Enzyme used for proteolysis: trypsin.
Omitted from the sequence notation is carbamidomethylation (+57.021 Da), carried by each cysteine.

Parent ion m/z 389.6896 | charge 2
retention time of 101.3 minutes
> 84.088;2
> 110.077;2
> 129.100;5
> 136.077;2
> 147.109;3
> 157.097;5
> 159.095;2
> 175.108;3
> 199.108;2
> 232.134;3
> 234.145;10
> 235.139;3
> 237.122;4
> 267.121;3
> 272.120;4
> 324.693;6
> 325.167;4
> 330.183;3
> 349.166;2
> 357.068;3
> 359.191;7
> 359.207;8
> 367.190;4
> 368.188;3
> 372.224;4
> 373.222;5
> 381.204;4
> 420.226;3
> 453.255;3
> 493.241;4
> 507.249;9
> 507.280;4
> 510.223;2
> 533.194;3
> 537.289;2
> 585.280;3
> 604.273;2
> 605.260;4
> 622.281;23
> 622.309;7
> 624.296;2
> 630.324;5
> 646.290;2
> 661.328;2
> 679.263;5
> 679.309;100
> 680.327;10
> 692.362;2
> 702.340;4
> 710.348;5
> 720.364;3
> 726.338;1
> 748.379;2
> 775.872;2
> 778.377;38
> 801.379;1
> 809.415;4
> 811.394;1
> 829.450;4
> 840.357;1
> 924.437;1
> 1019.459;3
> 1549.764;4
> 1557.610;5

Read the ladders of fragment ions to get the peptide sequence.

Precursor m/z 389.6896, charge 2+, neutral mass 777.365 Da.

From the C-terminus, the y series, with water plus one proton (19.018) as its origin:
y2 234.145: +215.127 = a gap consistent with K + S
y3 420.226: +186.081 = W
y4 507.249: +87.023 = S
y5 622.281: +115.032 = D
y6 679.309: +57.028 = G
From the last y ion to the whole peptide (MH+): 99.06 = V

Start at 1.007 (a proton) and follow the b series from the N-terminus:
b ion 157.097: +156.090 = a gap consistent with R, or G + V
b ion 272.120: +115.023 = D

These steps get as far as VGDSW<gap 215.127>, leaving the gaps open.

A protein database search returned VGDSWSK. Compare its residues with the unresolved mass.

215.127: SK, 215.127 by calculation
Calculated mass 777.366 Da; observed 777.365 Da.

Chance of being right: 99%
Matched peaks:
129.100  a2
157.097  b2
234.145  y2
272.120  b3
420.226  y3
507.249  y4
604.273  y5-H2O
605.260  y5-NH3
622.281  y5
679.309  y6
778.377  p